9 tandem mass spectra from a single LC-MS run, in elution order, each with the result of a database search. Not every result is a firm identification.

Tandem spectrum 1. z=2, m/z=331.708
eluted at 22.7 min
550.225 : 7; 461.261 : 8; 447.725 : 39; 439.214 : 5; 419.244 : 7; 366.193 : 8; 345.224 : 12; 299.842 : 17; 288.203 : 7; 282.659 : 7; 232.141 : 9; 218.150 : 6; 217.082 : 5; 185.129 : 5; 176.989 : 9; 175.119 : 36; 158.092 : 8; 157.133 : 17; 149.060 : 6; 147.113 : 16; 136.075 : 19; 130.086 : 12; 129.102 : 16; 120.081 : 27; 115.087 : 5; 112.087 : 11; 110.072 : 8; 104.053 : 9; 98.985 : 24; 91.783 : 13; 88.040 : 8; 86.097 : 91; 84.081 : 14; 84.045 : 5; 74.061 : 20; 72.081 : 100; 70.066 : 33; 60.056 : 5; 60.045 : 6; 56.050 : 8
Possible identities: no confident match
Measured neutral mass: 661.401 Da

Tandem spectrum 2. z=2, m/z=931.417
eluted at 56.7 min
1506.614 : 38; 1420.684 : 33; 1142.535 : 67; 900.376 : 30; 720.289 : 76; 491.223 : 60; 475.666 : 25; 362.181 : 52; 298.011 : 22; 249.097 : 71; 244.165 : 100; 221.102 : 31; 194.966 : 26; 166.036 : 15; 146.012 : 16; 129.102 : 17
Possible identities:
- (pyro)-QHLENDPGSNEDADIPK 0.90
Intensity explained: 70%; Taxon: Mus musculus; Measured neutral mass: 1860.819 Da; Stretches of unproven order: Q1-H2, N5-D6, P7-I15, P16-K17
Peak assignments: 244.165 -> y2 | 720.289 -> b6 | 249.097 -> b2 | 1142.535 -> y11 | 491.223 -> b4 | 362.181 -> b3 | 221.102 -> a2 | 129.102 -> y1-H2O

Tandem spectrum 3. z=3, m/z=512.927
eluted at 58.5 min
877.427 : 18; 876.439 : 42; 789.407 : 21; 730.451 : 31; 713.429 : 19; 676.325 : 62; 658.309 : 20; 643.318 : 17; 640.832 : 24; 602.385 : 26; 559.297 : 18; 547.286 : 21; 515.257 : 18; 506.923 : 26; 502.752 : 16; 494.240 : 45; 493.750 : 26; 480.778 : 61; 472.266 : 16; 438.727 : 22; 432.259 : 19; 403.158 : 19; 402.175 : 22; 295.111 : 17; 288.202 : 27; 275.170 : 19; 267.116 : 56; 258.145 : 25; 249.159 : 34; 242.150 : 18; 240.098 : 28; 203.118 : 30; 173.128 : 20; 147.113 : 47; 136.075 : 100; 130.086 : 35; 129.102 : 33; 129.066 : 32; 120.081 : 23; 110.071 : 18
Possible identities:
- QQYLQSIEDREK 0.99
Intensity explained: 62%; Taxon: Mus musculus; Measured neutral mass: 1535.759 Da; Stretches of unproven order: R10-E11
Peak assignments: 136.075 -> imm. Y | 676.325 -> y5 | 147.113 -> y1 | 494.240 -> y8-NH3 2+ | 876.439 -> y7 | 130.086 -> y1-NH3 | 129.102 -> y1-H2O | 240.098 -> b2-NH3 | 506.923 -> precursor-H2O 3+ | 493.750 -> y8-H2O 2+ | 258.145 -> y2-H2O | 640.832 -> y10 2+ | 402.175 -> b3-H2O | 438.727 -> y7 2+ | 789.407 -> y6 | 547.286 -> y4 | 658.309 -> y5-H2O | 432.259 -> y3 | 403.158 -> b3-NH3 | 515.257 -> b4-H2O | 559.297 -> y9 2+ | 242.150 -> internal LQ | 643.318 -> b5-H2O | 502.752 -> y8 2+

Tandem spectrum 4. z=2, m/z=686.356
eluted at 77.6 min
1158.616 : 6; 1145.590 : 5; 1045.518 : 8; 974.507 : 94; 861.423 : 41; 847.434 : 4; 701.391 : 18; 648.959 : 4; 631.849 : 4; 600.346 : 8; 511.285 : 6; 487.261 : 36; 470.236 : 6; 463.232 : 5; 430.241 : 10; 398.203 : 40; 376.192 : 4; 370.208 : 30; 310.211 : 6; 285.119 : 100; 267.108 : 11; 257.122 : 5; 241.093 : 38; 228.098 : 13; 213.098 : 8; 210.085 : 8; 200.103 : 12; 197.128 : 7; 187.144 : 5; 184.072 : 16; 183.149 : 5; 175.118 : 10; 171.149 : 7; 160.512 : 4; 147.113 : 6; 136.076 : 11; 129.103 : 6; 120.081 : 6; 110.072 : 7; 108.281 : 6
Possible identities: unidentified
Measured neutral mass: 1370.697 Da

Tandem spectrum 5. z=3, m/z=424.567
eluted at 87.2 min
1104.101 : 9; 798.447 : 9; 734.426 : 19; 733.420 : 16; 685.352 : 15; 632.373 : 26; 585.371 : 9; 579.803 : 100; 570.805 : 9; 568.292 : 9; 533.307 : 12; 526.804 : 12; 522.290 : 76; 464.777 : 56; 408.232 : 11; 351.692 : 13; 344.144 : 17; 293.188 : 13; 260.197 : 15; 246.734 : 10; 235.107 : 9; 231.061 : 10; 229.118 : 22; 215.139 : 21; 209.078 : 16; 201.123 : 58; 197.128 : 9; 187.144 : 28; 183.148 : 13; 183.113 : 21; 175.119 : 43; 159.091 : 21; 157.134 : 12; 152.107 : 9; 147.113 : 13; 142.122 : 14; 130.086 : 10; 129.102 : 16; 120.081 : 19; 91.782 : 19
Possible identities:
- LDDLINWARR 0.99
Intensity explained: 52%; Taxon: Mus musculus; Measured neutral mass: 1270.679 Da; Stretches of unproven order: N6-R9
Peak assignments: 579.803 -> y9 2+ | 522.290 -> y8 2+ | 201.123 -> a2 | 464.777 -> y7 2+ | 175.119 -> y1 | 229.118 -> b2 | 159.091 -> imm. W | 344.144 -> b3 | 685.352 -> y5-NH3 | 351.692 -> y5 2+ | 408.232 -> y6 2+ | 231.061 -> internal DD

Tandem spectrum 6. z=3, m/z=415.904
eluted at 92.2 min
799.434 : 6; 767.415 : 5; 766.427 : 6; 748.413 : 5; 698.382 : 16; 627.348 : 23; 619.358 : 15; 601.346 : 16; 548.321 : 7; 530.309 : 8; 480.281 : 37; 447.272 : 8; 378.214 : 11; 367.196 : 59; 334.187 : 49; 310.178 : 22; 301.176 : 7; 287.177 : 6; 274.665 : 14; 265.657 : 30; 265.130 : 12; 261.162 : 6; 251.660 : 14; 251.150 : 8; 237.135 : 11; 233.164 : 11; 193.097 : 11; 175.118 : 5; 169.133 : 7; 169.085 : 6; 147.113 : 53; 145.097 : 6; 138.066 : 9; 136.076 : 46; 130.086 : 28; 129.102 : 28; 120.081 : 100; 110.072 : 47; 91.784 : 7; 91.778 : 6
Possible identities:
- PVHLTAFLGYK 0.90
Intensity explained: 87%; Measured neutral mass: 1244.690 Da; Stretches of unproven order: P1-H3
Peak assignments: 120.081 -> imm. F | 367.196 -> y3 | 147.113 -> y1 | 334.187 -> b3 | 110.072 -> imm. H | 136.076 -> imm. Y | 480.281 -> y4 | 265.657 -> b5-H2O 2+ | 130.086 -> y1-NH3 | 129.102 -> y1-H2O | 627.348 -> y5 | 310.178 -> y2 | 601.346 -> b6-H2O | 698.382 -> y6 | 619.358 -> b6 | 274.665 -> b5 2+ | 233.164 -> internal FL-CO | 237.135 -> internal VH | 251.150 -> internal HL | 447.272 -> b4 | 530.309 -> b5-H2O | 548.321 -> b5 | 169.133 -> a2 | 301.176 -> b6-H2O 2+ | 799.434 -> y7 | 766.427 -> b7 | 261.162 -> internal FL | 748.413 -> b7-H2O

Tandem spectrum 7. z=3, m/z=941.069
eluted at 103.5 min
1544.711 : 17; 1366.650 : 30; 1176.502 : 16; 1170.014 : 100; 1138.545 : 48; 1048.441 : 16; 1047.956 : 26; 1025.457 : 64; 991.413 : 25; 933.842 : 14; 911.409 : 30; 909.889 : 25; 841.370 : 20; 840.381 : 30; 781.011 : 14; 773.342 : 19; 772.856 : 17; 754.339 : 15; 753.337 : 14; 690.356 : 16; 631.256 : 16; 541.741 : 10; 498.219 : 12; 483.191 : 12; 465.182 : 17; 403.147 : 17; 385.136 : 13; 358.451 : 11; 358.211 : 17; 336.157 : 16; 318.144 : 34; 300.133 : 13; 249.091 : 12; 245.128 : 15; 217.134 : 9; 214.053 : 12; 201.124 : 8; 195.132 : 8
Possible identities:
- FSTM(ox)PFLYC(cam)NPGDVC(cam)YYASRNDK 0.90
Intensity explained: 48%; Taxon: Mus musculus; Measured neutral mass: 2820.185 Da; Stretches of unproven order: F1-T3, P5-F6, C9-N10, P11-V14, C15-Y17, A18-K23
Peak assignments: 1170.014 -> y19 2+ | 318.144 -> b3-H2O | 840.381 -> b7 | 1047.956 -> y17 2+ | 991.413 -> y16 2+ | 909.889 -> y15 2+ | 358.211 -> internal PFL | 465.182 -> b4-H2O | 772.856 -> y13 2+ | 690.356 -> y6 | 336.157 -> b3 | 1176.502 -> y9 | 245.128 -> internal PF | 249.091 -> internal TM(ox) | 483.191 -> b4 | 217.134 -> internal PF-CO

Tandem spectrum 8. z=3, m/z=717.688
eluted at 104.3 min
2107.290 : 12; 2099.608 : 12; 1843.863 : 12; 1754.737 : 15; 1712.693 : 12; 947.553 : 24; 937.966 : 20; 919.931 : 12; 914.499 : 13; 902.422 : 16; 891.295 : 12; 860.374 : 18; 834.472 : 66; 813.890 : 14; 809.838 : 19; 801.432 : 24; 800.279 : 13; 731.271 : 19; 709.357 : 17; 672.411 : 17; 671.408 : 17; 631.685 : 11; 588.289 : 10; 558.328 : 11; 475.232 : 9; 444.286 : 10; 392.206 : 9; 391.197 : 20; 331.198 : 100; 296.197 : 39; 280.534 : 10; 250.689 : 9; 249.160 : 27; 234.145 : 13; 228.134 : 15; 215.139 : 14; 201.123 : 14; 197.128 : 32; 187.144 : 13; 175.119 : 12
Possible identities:
- LTVPDDM(ox)AANC(cam)IYLNIPSK 0.90
Intensity explained: 51%; Taxon: Mus musculus; Measured neutral mass: 2150.042 Da; Stretches of unproven order: L1-T2, V3-C11, S18-K19
Peak assignments: 331.198 -> y3 | 834.472 -> y7 | 296.197 -> b3-H2O | 197.128 -> b2-H2O | 947.553 -> y8 | 391.197 -> internal YLN | 671.408 -> y6 | 228.134 -> internal LN | 201.123 -> internal TV | 215.139 -> b2 | 187.144 -> a2 | 234.145 -> y2 | 558.328 -> y5 | 444.286 -> y4

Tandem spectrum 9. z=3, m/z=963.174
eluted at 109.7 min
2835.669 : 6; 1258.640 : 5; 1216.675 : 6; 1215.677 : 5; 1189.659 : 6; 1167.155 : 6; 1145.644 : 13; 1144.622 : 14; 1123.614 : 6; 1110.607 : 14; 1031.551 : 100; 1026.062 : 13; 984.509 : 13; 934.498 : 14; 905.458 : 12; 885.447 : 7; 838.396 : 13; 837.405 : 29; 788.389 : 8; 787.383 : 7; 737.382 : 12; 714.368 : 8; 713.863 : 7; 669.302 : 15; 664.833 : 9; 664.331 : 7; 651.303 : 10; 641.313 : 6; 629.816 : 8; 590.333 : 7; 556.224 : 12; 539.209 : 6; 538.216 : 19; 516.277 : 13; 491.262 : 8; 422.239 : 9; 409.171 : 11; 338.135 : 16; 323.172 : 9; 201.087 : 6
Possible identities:
- EPEAELPAPPQVSVEVALPPPVEHEVK 0.90
Intensity explained: 66%; Taxon: Mus musculus; Measured neutral mass: 2886.500 Da; Stretches of unproven order: E1-E5, P7-A8, P9-V12, S13-V16, P20-V22, E23-K27
Peak assignments: 1031.551 -> y9 | 837.405 -> b8 | 538.216 -> b5-H2O | 338.135 -> b3-H2O | 669.302 -> b6 | 1144.622 -> y10 | 934.498 -> y8 | 1026.062 -> y19 2+ | 516.277 -> y9 2+ | 556.224 -> b5 | 409.171 -> b4-H2O | 651.303 -> b6-H2O | 422.239 -> internal PPQV | 323.172 -> internal PPQ | 491.262 -> internal PAPPQ | 590.333 -> internal PAPPQV | 641.313 -> y5 | 201.087 -> internal EA | 1216.675 -> y11 13C | 1258.640 -> b12 | 1215.677 -> y11

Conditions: Organism of origin: Mus musculus. Frozen retinas ground in liquid nitrogen, lysed in SDC buffer, reduced with TCEP, alkylated with chloroacetamide, digested with Lys-C and trypsin, desalted on C18; label-free DDA LC-MS/MS on Q Exactive, MaxQuant/MaxLFQ quantification. The sample: material: retina; genotype: Pde6b rd10 homozygous; health: retinitis pigmentosa model; time: postnatal day 38; setting: dark rearing to postnatal day 28, then cyclic light rearing for 9 days; sex: male. Protein cleavage by trypsin. The fragmentation method was HCD, and the measurements were made on Q Exactive.